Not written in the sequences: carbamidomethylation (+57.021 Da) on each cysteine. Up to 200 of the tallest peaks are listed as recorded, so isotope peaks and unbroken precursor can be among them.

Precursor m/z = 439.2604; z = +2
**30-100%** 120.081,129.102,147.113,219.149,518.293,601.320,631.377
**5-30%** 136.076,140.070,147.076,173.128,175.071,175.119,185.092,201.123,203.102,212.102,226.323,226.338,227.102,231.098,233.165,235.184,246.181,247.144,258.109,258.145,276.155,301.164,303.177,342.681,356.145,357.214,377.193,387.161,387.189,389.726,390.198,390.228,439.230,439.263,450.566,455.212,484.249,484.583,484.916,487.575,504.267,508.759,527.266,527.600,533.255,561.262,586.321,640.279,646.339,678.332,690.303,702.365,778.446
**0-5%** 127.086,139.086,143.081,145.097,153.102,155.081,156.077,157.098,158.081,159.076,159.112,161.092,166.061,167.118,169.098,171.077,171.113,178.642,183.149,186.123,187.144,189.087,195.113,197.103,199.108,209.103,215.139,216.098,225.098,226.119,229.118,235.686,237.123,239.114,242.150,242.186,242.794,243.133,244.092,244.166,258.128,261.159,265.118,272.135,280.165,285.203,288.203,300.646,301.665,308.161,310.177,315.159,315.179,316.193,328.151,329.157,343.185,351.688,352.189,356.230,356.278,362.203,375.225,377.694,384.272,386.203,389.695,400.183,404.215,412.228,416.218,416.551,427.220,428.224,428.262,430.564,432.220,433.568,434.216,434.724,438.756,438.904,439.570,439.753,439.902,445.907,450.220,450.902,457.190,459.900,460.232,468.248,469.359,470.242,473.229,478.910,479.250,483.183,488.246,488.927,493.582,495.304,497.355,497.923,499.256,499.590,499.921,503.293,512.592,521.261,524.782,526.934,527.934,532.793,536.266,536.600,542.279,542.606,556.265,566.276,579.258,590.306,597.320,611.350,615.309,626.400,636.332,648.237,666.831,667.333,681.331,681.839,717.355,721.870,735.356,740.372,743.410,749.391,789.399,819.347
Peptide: VFIKNEK - near certain, 99%
Mods: none
Formula: C41H68N10O11
Monoisotopic mass: 876.5069 Da
Matched intensity: 36%
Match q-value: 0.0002
Organism: Rattus norvegicus
Measured neutral mass: 876.506 Da
Assigned peaks: immonium F 120.081; y1-H2O 129.102; y1 147.113; a2 219.149; b2 247.144; y2-H2O 258.145; y2 276.155; y5^2+ 316.193; internal IKN 356.230; y6^2+ 389.726; y3 390.198; y6^2+ iso1 390.228; precursor^2+ 439.263; internal FIKN 503.293; y4 518.293; y5 631.377; y6 778.446

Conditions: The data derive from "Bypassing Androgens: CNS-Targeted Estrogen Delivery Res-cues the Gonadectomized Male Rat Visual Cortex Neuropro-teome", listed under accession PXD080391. Sample organism: Rattus norvegicus. Experimental condition: strain: Brown Norway; material: visual cortex; treatment: orchiectomy. Cleaved with trypsin. Measured on Orbitrap Exploris 480.